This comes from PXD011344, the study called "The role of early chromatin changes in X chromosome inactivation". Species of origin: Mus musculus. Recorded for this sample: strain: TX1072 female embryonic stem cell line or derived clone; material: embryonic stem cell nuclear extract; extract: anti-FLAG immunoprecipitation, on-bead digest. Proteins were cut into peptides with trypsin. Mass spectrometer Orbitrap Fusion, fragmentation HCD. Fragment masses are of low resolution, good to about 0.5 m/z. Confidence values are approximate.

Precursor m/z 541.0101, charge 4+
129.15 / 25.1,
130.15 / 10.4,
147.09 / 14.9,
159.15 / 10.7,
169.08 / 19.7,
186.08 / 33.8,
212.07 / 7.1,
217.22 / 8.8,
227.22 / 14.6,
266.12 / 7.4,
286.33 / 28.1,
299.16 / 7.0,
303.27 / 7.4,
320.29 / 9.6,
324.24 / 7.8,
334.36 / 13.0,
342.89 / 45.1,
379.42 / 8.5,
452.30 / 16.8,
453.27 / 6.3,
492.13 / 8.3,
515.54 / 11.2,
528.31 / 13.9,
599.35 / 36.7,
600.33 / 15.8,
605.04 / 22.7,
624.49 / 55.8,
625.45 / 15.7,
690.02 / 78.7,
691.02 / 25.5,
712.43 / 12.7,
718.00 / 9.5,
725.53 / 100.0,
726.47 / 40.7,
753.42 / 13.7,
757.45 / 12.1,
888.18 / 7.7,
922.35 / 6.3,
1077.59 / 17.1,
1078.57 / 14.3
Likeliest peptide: SVHQFLAMCDRDETPQGVK 0.99
Mods: none | Formula: C91H145N27O30S2 | Calculated monoisotopic mass: 2160.0092 Da | Mass error: +1.0 ppm | Protein: Ubiquitin carboxyl-terminal hydrolase 54 (Usp54, Q8BL06) | Taxon: Mus musculus | Order not fixed by the main ion series: S1-H3, C9-D10, R11-T14, P15-Q16, G17-V18
Peak assignments:
  147.09 y1
  303.27 y3
  528.31 y5
  515.54 y9++
  624.49 y11++
  690.02 y12++
  725.53 y13++
  324.24 b3
  452.30 b4
  599.35 b5
  712.43 b6
  129.15 y1-H2O
  169.08 b2-H2O
  159.15 a2
  453.27 b4 isotope
  600.33 b5 isotope